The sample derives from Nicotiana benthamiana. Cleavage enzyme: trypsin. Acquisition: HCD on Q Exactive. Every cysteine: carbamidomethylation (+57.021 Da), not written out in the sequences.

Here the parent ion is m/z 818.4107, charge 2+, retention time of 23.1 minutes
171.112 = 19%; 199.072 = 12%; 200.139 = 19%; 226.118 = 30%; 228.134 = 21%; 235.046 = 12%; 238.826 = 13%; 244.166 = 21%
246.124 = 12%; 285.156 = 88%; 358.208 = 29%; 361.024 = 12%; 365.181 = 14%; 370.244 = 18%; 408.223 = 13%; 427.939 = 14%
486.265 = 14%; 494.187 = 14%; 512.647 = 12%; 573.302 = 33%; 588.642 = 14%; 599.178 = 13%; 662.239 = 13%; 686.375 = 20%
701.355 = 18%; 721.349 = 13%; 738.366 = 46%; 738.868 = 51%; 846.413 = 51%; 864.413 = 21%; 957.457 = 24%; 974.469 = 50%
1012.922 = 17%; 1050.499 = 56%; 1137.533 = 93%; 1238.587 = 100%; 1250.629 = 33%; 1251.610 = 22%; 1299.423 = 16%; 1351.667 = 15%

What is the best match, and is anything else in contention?
- VANLTYQCLSQNPK	99%

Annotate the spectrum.
b2 = 171.112, int(NL-CO) = 200.139, int(NL) = 228.134, y2 = 244.166, b3 = 285.156, y3 = 358.208, y4 = 486.265, y5 = 573.302, y6 = 686.375, y7 = 846.413, y8-NH3 = 957.457, y8 = 974.469, y9 = 1137.533, y10 = 1238.587, y11 = 1351.667

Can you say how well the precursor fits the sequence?
Since the calculated m/z is 818.4116, the error works out to -1.1 ppm.